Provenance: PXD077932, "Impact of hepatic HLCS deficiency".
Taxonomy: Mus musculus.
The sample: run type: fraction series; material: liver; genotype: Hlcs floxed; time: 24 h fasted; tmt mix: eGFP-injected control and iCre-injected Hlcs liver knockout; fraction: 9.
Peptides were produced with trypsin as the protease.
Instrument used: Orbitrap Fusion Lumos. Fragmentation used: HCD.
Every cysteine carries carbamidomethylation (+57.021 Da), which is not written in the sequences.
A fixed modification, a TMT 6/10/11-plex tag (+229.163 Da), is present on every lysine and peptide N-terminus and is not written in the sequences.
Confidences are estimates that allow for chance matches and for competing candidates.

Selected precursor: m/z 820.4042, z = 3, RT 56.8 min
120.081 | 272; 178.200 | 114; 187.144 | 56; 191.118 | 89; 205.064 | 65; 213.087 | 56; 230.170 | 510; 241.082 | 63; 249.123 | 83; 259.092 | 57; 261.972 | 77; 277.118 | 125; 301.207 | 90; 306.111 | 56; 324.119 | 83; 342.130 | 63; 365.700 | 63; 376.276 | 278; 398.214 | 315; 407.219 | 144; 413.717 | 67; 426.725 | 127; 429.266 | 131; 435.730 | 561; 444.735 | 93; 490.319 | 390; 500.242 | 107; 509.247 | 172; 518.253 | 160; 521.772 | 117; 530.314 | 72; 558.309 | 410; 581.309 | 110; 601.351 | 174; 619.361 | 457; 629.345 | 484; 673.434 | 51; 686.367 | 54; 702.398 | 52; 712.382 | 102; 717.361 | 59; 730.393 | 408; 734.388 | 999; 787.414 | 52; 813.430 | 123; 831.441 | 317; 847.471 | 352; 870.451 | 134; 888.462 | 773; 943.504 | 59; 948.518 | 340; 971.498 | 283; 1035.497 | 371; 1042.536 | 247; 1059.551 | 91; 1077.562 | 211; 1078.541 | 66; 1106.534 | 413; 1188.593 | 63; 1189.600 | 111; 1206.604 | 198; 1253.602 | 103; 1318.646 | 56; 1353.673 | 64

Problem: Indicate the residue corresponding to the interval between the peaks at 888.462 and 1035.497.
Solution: The peaks are 147.035 apart, matching methionine (M) with oxidation with residue mass 147.035.

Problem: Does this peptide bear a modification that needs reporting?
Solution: Affirmative: oxidation on M8.

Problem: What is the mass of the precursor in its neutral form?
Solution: (m/z − 1.00728) × 3 = 2458.191 Da.

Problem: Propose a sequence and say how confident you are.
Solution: AQEATTGM(ox)AFEETIDENK [confident, 99%]

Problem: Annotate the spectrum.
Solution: 120.081 -> imm(F), 205.064 -> GM(ox) internal, 230.170 -> intact tag, 241.082 -> EE-H2O internal, 249.123 -> FE-CO internal, 259.092 -> EE internal, 277.118 -> FE internal, 301.207 -> b1, 306.111 -> TGM(ox) internal, 376.276 -> y1, 429.266 -> b2, 490.319 -> y2, 530.314 -> a3, 558.309 -> b3, 601.351 -> y3-H2O, 619.361 -> y3, 629.345 -> b4, 702.398 -> a5, 712.382 -> b5-H2O, 717.361 -> y4-NH3, 730.393 -> b5, 734.388 -> y4, 813.430 -> b6-H2O, 831.441 -> b6, 847.471 -> y5, 870.451 -> b7-H2O, 888.462 -> b7, 948.518 -> y6, 971.498 -> b8-CH4SO, 1035.497 -> b8, 1042.536 -> b9-CH4SO, 1059.551 -> y7-H2O, 1077.562 -> y7, 1078.541 -> a9, 1106.534 -> b9, 1188.593 -> y8-H2O, 1189.600 -> b10-CH4SO, 1206.604 -> y8, 1253.602 -> b10, 1318.646 -> b11-CH4SO, 1353.673 -> y9

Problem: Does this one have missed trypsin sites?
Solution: No, none.